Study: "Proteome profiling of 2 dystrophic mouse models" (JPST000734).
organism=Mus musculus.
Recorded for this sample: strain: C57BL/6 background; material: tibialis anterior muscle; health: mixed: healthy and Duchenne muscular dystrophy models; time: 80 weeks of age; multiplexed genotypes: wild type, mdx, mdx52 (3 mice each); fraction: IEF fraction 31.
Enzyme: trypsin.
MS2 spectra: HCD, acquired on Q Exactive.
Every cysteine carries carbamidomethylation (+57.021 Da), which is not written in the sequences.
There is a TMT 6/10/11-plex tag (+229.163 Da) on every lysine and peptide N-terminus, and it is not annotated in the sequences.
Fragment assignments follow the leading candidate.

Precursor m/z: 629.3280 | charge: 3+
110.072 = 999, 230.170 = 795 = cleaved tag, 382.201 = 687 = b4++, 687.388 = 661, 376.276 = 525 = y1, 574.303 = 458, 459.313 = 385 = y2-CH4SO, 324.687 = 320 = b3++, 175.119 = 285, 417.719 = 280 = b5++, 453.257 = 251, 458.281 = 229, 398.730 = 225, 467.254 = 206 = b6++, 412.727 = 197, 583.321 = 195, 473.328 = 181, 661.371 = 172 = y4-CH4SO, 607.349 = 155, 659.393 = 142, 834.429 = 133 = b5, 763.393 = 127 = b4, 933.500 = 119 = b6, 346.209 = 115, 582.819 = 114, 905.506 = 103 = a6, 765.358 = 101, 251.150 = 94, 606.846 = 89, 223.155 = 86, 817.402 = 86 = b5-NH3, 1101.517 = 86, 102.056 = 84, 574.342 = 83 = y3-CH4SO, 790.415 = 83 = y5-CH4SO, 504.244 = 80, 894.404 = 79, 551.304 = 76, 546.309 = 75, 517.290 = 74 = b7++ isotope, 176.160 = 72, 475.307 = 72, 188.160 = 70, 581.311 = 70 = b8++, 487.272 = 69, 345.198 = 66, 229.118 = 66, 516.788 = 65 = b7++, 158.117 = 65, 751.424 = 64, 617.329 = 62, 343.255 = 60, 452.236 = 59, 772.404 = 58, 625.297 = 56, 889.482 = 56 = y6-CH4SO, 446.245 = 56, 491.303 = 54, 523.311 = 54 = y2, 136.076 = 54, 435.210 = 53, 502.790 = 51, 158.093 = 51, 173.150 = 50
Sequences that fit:
1. RFDDAVVQ[+0.9840]SDM[+15.9949]K (confidence 0.95)
Elemental formula: C75[13C]8H134N18[15N]2O27S; Calculated monoisotopic mass: 1884.9657 Da; Precursor error: -1.9 ppm; Backbone bonds with an ion: 8 of 11; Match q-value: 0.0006; Taxon: Mus musculus; Neutral mass: 1884.962 Da; Order not fixed by the main ion series: R1-D3, S9-D10